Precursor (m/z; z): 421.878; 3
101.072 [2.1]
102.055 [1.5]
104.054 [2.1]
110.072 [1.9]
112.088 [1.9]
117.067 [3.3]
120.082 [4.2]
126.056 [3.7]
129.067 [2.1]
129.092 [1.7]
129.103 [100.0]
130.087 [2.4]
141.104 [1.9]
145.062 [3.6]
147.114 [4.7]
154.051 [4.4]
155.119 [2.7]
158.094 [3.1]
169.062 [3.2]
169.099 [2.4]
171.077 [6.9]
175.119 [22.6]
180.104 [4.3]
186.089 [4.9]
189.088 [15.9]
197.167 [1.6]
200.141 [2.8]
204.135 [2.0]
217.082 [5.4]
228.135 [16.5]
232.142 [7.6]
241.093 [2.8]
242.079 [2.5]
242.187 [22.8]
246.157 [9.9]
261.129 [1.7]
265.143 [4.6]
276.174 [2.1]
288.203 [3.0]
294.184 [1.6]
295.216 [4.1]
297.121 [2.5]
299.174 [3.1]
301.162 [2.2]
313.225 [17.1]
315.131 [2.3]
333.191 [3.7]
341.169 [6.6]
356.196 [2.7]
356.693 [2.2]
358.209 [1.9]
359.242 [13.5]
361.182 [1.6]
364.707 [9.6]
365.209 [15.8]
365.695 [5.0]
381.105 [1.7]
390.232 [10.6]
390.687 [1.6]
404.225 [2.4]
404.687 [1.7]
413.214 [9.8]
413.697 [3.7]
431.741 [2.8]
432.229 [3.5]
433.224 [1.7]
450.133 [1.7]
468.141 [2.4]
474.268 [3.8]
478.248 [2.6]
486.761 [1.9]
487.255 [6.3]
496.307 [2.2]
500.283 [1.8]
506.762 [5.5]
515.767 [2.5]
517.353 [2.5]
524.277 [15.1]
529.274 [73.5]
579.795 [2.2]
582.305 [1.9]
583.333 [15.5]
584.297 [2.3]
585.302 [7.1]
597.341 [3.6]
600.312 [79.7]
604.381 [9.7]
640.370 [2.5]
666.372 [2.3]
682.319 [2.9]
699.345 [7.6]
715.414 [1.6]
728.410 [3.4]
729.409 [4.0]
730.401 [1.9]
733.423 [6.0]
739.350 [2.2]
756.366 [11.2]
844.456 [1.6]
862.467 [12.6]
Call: SEGQEESTKIR, probability 99%
Elemental formula: C50H86N16O22
Matched intensity: 17%
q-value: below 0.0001
Order not shown by the fragments: S1-E2, G3-Q4, T8-K9
Fragment matches:
  175.12 y1
  288.20 y2
  517.35 y4
  604.38 y5
  733.42 y6
  862.47 y7
  431.74 y7(2+)
  524.28 y9(2+)
  217.08 b2
  158.09 y1-NH3
  200.14 y3-NH3(2+)
  294.18 y5-NH3(2+)
  715.41 y6-H2O
  358.21 y6-H2O(2+)
  844.46 y7-H2O
  486.76 y8-H2O(2+)
  487.26 y8-NH3(2+)
  515.77 y9-NH3(2+)
  579.80 y10-H2O(2+)
  189.09 a2
  101.07 imm(Q)
  102.06 imm(E)
  112.09 imm(R-NH3)
Looks chimeric with: LKAPAEGR (2+, m/z 421.25): y2 232.14, b2 242.19, b3 313.23, y3 361.18, y5 529.27, y6 600.31, y7 728.41

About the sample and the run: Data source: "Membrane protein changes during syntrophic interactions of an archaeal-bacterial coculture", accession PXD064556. The study's record names Nitratidesulfovibrio vulgaris str. Hildenborough and Methanococcus maripaludis S2. The digest was prepared with trypsin. Tandem mass spectra were obtained on Orbitrap Exploris 480 by means of HCD fragmentation.